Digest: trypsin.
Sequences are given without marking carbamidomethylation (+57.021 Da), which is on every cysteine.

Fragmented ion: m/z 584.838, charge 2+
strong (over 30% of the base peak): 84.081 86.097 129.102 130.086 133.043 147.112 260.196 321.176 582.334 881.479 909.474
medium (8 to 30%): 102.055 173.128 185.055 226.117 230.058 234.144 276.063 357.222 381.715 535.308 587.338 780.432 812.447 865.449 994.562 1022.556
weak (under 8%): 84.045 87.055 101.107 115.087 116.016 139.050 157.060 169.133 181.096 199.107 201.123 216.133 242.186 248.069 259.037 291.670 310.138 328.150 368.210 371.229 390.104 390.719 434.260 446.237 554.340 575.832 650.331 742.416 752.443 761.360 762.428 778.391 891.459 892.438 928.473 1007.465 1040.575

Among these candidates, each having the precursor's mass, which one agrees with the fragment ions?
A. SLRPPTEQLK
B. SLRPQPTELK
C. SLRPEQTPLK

Answer: B (SLRPQPTELK). b and y ions matched to peaks: 7 for A, 12 for B and 7 for C.

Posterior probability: 0.99
Annotated peaks: 147.112 (y1); 260.196 (y2); 587.338 (y5); 812.447 (y7); 201.123 (b2); 357.222 (b3); 582.334 (b5); 291.670 (b5^2); 780.432 (b7); 390.719 (b7^2); 909.474 (b8); 1022.556 (b9); 129.102 (y1-18); 130.086 (y1-17); 242.186 (y2-18); 371.229 (y3-18); 762.428 (b7-18); 381.715 (b7-18^2); 891.459 (b8-18); 446.237 (b8-18^2); 173.128 (a2); 554.340 (a5); 881.479 (a8); 994.562 (a9); 575.832 (parent-18^2); 181.096 (internal-PT-18); 199.107 (internal-PT); 226.117 (internal-PQ); 310.138 (internal-PTE-18); 328.150 (internal-PTE); 84.045 (imm(E-18)); 84.081 (imm(K-17)); 86.097 (imm(L/I)); 101.107 (imm(K)); 102.055 (imm(E))